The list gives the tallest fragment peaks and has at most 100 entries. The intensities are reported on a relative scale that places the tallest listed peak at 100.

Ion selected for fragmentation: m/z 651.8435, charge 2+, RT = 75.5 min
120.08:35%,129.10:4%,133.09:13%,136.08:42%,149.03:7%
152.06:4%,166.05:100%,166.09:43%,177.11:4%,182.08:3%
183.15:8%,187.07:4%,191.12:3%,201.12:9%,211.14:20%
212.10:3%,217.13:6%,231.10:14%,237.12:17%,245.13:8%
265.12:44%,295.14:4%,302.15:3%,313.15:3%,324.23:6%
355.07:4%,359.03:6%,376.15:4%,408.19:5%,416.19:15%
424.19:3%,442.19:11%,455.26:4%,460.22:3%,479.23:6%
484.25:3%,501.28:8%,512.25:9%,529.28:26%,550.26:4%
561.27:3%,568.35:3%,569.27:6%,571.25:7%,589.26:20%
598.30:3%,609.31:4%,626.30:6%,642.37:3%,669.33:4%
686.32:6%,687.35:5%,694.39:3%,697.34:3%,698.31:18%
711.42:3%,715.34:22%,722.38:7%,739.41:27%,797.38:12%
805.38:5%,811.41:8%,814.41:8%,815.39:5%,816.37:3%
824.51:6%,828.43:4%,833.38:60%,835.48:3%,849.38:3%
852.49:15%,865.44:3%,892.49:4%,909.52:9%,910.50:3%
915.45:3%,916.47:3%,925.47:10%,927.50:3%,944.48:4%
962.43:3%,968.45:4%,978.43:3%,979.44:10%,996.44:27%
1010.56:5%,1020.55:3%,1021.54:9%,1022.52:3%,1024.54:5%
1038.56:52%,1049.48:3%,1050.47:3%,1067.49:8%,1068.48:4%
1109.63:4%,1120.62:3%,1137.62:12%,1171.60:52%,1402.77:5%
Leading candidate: LPIPFGNIGEVM(+15.99) (firm, 99%)
PTMs: oxidation on M12; Elemental formula: C60H95N13O17S; Precursor error: +2.7 ppm; Matched intensity: 39%; Cleavages seen: 8 of 11; Protein match: GPI ethanolamine phosphate transferase 3, catalytic subunit (PIGO, Q8TEQ8); Location: 333-344; Residues whose order the peaks leave open: L1-P2, P4-F5, G6-N7
Interpreted peaks:
ion	m/z
y1	166.05
a2	183.15
y2-CH4SO	201.12
b2	211.14
y2	265.12
internal-PFG	302.15
b3	324.23
y3-H2O	376.15
internal-PFGN	416.19
internal-PIPF	455.26
internal-PFGNI	529.28
b5	568.35
a7	711.42
b7-NH3	722.38
b7	739.41
a8	824.51
b8-NH3	835.48
b8	852.49
b9-NH3	892.49
b9	909.52
y9-CH4SO	915.45
y9-NH3	962.43
y9	979.44
a10	1010.56
b10-H2O	1020.55
b10-NH3	1021.54
b10	1038.56
a11	1109.63
b11	1137.62

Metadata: Organism of origin: Homo sapiens. Cryomilled cell lysis, HLA-I immunoaffinity purification with W6/32, acid elution, RP-HPLC fractionation pooled into 9 pools, iRT peptides spiked; DDA LC-MS/MS on Q Exactive Plus. The sample: strain: C1R.B*35:01; material: B-lymphoblastoid cells; genotype: transfected with HLA-B*35:01; treatment: uninfected; extract: HLA class I peptides immunopurified with W6/32 antibody; fraction: pool 7. These peptides were analyzed without prior protease digestion.